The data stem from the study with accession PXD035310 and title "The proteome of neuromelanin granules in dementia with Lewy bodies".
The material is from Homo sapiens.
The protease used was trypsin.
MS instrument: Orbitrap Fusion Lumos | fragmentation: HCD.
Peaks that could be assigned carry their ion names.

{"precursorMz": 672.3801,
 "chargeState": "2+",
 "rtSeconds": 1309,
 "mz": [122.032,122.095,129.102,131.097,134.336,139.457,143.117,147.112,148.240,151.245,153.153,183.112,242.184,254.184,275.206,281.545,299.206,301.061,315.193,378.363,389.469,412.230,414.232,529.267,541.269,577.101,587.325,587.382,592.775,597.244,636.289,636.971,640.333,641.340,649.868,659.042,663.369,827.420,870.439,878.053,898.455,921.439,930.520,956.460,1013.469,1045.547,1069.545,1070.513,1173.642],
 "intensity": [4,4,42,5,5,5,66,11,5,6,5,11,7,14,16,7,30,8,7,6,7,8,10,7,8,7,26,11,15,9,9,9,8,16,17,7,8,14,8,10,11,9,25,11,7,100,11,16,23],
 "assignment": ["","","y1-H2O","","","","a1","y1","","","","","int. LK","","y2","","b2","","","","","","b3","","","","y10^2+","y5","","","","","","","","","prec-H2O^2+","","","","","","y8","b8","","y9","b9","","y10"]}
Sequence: [Carbamidomethyl]-LKDDEVAQLKK
P(correct): 60%
Could also be: none of these 40%
Neutral mass: 1342.746 Da